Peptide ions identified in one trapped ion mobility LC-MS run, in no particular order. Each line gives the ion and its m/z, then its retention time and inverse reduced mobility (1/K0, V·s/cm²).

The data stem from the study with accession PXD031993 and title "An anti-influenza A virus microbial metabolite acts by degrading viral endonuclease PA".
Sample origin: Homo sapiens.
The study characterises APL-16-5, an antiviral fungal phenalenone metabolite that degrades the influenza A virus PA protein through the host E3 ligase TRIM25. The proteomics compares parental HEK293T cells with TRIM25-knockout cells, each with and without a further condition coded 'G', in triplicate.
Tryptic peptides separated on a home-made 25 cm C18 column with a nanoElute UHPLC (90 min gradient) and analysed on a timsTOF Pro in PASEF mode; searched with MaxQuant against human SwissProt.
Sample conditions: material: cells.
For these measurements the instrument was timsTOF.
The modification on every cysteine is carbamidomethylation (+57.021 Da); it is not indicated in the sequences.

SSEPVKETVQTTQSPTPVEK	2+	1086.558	19.2	1.229
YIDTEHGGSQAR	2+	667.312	7.5	0.962
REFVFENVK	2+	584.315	32.5	0.916
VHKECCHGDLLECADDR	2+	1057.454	13.2	1.173
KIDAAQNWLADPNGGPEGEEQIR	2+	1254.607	48.0	1.294
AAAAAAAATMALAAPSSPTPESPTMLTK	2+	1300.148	64.3	1.326
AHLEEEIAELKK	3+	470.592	29.6	0.772
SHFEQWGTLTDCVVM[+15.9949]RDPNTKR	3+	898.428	41.0	1.079
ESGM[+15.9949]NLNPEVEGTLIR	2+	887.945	47.4	1.099
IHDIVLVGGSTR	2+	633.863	34.0	0.929
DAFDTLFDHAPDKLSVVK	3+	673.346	67.7	0.898
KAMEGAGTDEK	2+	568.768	6.6	0.887
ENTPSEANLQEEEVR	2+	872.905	25.5	1.069
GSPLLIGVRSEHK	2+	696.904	64.4	1.019
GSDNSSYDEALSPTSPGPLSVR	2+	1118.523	51.3	1.222
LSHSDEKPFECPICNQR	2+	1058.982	22.5	1.190